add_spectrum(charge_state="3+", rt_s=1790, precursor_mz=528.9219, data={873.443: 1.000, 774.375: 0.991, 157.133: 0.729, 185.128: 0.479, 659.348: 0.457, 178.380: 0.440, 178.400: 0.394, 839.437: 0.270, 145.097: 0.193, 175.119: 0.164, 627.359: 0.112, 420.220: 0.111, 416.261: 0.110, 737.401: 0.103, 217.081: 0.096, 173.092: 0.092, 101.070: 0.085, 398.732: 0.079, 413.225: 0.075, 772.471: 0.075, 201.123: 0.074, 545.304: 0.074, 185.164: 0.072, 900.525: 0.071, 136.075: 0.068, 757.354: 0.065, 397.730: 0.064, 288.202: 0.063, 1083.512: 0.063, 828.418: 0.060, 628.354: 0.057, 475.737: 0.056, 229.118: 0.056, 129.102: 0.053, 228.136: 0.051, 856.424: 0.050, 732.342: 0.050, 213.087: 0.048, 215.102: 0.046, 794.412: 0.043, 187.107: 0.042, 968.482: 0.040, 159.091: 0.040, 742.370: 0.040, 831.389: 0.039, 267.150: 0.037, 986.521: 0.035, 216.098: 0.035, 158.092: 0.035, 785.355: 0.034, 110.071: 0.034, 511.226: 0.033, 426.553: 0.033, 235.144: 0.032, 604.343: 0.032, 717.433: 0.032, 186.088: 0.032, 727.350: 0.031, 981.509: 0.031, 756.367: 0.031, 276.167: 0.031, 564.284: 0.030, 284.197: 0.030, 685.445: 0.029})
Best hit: TATDLDEPDTLHTR, 99%
Mods: none
Molecular formula: C65H105N19O27
Mass error: +0.7 ppm
Intensity explained: 16%
Source protein: Desmocollin-1 (DSC1, Q08554)
Protein's organism: Homo sapiens
Measured neutral mass: 1583.744 Da
Termini: one end was not made by the enzyme
Matched peaks:
mz,ion
175.119,y1
276.167,y2
413.225,y3
627.359,y5
839.437,y7
420.220,y7^2
968.482,y8
1083.512,y9
173.092,b2
158.092,y1-NH3
475.737,y8-H2O^2
145.097,a2
110.071,H immonium

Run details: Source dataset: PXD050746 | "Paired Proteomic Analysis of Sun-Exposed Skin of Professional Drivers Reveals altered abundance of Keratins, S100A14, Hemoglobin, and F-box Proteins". Origin (species): Homo sapiens. Conditions of this sample: material: facial skin (microdermabrasion sample). The digest was prepared with trypsin. For these measurements the instrument was Orbitrap Fusion Lumos and fragmentation was done by HCD.